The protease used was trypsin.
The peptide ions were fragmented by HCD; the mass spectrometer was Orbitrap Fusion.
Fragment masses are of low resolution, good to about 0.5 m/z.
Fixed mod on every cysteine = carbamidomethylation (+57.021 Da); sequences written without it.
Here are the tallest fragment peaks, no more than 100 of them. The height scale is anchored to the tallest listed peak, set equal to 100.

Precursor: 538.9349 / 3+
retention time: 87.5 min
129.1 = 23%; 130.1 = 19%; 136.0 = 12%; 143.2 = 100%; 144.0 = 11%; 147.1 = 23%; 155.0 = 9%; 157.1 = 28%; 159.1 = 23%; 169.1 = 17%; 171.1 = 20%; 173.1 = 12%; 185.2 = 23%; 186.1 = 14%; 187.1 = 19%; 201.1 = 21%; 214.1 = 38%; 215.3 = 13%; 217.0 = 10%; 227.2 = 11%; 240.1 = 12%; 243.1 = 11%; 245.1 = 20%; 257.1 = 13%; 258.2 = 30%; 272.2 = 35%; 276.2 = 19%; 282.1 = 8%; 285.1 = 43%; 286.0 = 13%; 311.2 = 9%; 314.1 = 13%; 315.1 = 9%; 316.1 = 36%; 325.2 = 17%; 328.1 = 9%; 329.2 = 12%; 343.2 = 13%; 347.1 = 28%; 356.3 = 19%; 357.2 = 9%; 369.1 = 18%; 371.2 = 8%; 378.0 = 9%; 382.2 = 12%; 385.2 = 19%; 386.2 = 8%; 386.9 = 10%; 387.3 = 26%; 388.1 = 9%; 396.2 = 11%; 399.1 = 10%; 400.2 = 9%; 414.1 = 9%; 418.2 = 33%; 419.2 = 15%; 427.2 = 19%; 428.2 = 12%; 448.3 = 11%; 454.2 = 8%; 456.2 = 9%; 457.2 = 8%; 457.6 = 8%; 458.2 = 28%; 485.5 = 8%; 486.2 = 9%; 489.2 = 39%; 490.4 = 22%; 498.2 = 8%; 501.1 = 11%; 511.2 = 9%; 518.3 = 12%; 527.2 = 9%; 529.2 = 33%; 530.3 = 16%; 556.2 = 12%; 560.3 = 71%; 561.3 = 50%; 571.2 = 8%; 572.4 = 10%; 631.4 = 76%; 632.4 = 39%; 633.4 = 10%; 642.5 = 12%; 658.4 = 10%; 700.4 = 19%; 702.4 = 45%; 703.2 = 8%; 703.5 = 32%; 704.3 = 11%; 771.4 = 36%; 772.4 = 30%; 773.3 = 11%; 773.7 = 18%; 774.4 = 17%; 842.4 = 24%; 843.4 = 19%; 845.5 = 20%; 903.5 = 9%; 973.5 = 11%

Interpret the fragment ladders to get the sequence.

Precursor m/z = 538.9349, charge = 3+, neutral mass = 1613.783 Da.

y ions: C-terminus first, starting mass water plus a proton (19.018):
y1 147.1: +128.1 = K/Q
y2 276.2: +129.1 = E
y3 347.1: +70.9 = A
y4 418.2: +71.1 = A
y5 489.2: +71.0 = A
y6 560.3: +71.1 = A
y7 631.4: +71.1 = A
y8 702.4: +71.0 = A
y 973.5: +271.1 = a gap (could be D + R, in either order)
Subtracting the last y ion from MH+: 641.3 = unidentified residues

The b ions, taken from the N-terminus, build up from a proton (1.007):
b2 143.2: +142.2 = tentatively A + A
b3 258.2: +115.0 = D
b5 458.2: +200.0 = a gap (could be A + E, or L/I + S, or T + V, in either order)
b6 529.2: +71.0 = A
b8 771.4: +242.2 = a gap (could be E + L/I, or K/Q + N, in either order)
b9 842.4: +71.0 = A

The complement of y 973.5 lies 113.1 from b 529.2: L/I
The complement of y 973.5 lies 129.1 from b 771.4: E
The complement of y 702.4 lies 71.0 from b 842.4: A

So far the sequence reads {142.2}D{200.0}ALEAAAAAAAAE(K/Q), with masses in place of the unread parts. Each L may be isoleucine.

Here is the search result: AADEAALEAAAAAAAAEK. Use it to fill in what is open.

- AA: calculated 142.074, observed 142.2
- EA: calculated 200.080, observed 200.0
Peptide mass: 1613.790 Da (calculated).

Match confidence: firm
Fragment assignments:
b2: 143.2
y1: 147.1
b3-H2O: 240.1
b3: 258.2
y2: 276.2
y7^2: 316.1
y3-H2O: 329.2
y3: 347.1
b4-H2O: 369.1
b4 or y9^2: 387.3
y4: 418.2
b10^2: 457.6
b5: 458.2
y5: 489.2
b6-H2O: 511.2
b6: 529.2
b6 M+1: 530.3
y6: 560.3
y7: 631.4
y7 M+1: 632.4
y8: 702.4
b8: 771.4
b9: 842.4
y11: 973.5